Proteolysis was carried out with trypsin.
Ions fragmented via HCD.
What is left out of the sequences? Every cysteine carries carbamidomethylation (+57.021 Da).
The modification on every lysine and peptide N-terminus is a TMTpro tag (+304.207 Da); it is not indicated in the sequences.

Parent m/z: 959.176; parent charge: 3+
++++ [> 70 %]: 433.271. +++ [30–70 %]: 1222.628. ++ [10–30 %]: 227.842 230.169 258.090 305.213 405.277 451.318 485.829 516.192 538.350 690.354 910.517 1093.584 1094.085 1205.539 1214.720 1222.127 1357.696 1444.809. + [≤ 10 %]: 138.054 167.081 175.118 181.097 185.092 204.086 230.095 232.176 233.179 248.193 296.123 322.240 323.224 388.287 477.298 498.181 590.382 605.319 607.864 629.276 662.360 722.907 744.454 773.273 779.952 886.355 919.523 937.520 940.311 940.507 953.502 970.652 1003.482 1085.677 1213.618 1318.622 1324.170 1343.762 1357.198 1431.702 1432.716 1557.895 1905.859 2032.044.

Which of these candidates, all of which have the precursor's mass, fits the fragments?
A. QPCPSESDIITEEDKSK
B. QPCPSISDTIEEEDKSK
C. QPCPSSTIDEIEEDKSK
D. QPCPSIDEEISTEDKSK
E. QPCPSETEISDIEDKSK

A, i.e. QPCPSESDIITEEDKSK.

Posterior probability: 99%
Peak annotations: y1 (451.32), y2 (538.35), y3 (970.65), y3 2+ (485.83), y4 (1085.68), y5 (1214.72), y5 2+ (607.86), y6 (1343.76), y7 (1444.81), y7 2+ (722.91), y8 (1557.90), y14 2+ (1093.58), y16 2+ (1222.13), b1 (433.27), b3 (690.35), b6 (1003.48), b8 (1205.54), b9 (1318.62), b10 (1431.70), b14 (1905.86), y16-NH3 2+ (1213.62), a1 (405.28), a3 (662.36), parent-NH3 3+ (953.50), int. PS-H2O (167.08), int. PS (185.09), int. PC-CO (230.10), int. PC (258.09), int. PSESD (516.19), int. PSESDI (629.28), cleaved tag (305.21), y14 2+ isotope (1094.09), y16 2+ isotope (1222.63), b10 isotope (1432.72)